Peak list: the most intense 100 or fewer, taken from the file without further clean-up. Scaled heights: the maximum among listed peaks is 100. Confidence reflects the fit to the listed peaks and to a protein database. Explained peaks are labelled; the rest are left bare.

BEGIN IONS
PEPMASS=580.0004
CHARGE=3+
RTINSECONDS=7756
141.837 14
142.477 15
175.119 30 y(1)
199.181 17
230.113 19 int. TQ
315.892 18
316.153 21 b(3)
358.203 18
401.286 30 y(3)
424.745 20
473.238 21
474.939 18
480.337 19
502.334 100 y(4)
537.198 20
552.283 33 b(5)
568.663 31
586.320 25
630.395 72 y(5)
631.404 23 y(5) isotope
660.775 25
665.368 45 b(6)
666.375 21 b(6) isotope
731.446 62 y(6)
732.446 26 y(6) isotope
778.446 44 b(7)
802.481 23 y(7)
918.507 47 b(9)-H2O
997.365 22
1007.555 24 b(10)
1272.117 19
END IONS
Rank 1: SDIVHILSAATQTLLR
Probability: 0.99
Modified residues: none
Molecular formula: C76H132N22O24
Mass error: +0.5 ppm
Bonds covered: 10 of 15
Measured neutral mass: 1736.979 Da
Residues whose order the peaks leave open: S1-I3, V4-H5, S8-A9

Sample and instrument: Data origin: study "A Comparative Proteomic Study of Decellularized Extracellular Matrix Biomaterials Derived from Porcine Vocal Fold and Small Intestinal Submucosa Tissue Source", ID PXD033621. The sample analysed here came from Sus scrofa. Recorded for this sample: material: vocal fold; treatment: decellularized. The protease here was trypsin. Mass spectrometer used: Orbitrap Fusion.